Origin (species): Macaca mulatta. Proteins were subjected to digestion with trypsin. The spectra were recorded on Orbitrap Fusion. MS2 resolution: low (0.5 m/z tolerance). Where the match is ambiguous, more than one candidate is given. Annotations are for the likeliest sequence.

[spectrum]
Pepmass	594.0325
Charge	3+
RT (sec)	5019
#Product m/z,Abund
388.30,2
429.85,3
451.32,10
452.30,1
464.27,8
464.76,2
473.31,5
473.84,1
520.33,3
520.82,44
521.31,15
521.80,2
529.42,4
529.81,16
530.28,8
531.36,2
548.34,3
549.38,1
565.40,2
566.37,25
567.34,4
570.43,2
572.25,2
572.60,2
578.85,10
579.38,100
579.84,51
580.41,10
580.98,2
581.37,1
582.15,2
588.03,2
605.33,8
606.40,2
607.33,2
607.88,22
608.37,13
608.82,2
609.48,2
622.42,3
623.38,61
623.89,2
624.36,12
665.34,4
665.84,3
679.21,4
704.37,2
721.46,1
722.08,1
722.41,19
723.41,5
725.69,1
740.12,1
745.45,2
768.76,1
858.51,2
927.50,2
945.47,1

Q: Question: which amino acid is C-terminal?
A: Lysine, symbol K.

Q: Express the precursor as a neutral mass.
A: Using (m/z − 1.00728) × 3, the mass is 1779.076 Da.

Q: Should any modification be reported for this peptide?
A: Yes, it is modified: a TMTpro tag on the N-terminus and a TMTpro tag on K12.

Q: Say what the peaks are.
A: b9^2 = 579.38, y3 = 623.38, b8-H2O^2 = 520.82, y2 = 566.37, b10^2 = 607.88, y4 = 722.41, b8^2 = 529.81, y1 = 451.32, y3-H2O = 605.33, b7-H2O^2 = 464.27, b7^2 = 473.31, y4 iso1 = 723.41, y2 iso1 = 567.34, b6^2 = 429.85, y2-H2O = 548.34, y4-H2O = 704.37, b7-H2O = 927.50, y3-H2O iso1 = 606.40, y1 iso1 = 452.30, y2-H2O iso1 = 549.38

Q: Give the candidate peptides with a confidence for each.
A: (+304.21)-AGALQLSLVGDK(+304.21), probability 0.99

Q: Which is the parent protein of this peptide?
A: Phospholipid transfer protein (PLTP, F6RAY8), residues 303 to 314; number of other genes with the same peptide: 1.

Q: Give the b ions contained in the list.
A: b6, b7, b8, b9 and b10.

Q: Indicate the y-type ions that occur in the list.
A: y1, y2, y3 and y4.

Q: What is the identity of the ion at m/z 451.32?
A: Peak m/z 451.32 -> y1: the last residue (K), charge 1+.